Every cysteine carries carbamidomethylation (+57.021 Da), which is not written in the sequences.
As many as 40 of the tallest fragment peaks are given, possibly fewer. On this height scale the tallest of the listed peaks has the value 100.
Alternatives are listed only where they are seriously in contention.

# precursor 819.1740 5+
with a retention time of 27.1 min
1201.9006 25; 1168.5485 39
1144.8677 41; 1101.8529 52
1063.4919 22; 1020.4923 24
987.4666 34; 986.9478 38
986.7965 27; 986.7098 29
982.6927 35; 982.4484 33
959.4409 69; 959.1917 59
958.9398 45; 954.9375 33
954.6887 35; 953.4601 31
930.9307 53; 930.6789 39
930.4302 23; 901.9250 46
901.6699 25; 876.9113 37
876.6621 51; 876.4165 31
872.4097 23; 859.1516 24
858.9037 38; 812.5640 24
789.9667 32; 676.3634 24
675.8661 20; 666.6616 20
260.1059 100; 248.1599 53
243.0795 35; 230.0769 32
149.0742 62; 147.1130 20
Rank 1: MQNDTAENETTEKEEKSESRQERYEIEETETVTK
Est. probability: 0.60
Precursor neutral mass: 4090.834 Da
Peak annotations: 260.1059: b2 | 248.1599: y2 | 243.0795: b2-NH3 | 986.7965: y24^3 | 1201.9006: y30^3 | 1020.4923: y25^3 | 1063.4919: y26^3 | 147.1130: y1 | 666.6616: y16^3

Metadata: Source species: Homo sapiens. Conditions of this sample: clinical group: histologically normal; time: fetal; material: testis; extract: basic reversed-phase peptide fractionation; method: basic reversed-phase fractionation, LTQ Orbitrap Elite; fraction: 01. Digested with trypsin. The experiment used HCD for fragmentation.